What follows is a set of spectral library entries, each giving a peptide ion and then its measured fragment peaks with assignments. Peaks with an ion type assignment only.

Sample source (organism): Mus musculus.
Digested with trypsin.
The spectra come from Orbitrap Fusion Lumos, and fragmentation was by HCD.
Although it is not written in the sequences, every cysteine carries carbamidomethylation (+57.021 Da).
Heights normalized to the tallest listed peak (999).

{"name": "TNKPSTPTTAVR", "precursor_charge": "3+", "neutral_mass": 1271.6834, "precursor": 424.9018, "peaks": [[158.092, 151, "y1-NH3"], [175.118, 999, "y1"], [198.087, 79, "b2-H2O"], [216.098, 139, "b2"], [257.159, 181, "y2-NH3"], [274.187, 189, "y2"], [322.689, 240, "y6++"], [327.166, 105, "b3-NH3"], [345.223, 358, "y3"], [414.235, 78, "int(KPST)"], [446.272, 963, "y4"], [529.300, 105, "y10++"], [547.320, 737, "y5"], [601.332, 450, "a6"], [626.362, 299, "y6-H2O"], [629.327, 108, "b6"], [644.372, 512, "y6"], [929.506, 136, "y9"]]}
P(correct): 0.99

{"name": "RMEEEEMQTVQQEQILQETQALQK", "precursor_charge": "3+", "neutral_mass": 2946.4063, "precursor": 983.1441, "peaks": [[129.102, 435, "y1-H2O"], [147.112, 500, "y1"], [258.143, 578, "y2-NH3"], [275.171, 311, "y2"], [386.168, 366, "int(QQE)"], [388.253, 325, "y3"], [459.290, 583, "y4"], [573.729, 359, "b9-H2O++"], [582.741, 322, "b9++"], [688.402, 920, "y6"], [760.332, 374, "b12++"], [804.321, 530, "b6"], [817.441, 556, "y7"], [935.364, 579, "b7"], [945.491, 822, "y8"], [1058.578, 921, "y9"], [1063.420, 831, "b8"], [1164.469, 608, "b9"], [1263.538, 999, "b10"]]}
P(correct): 0.99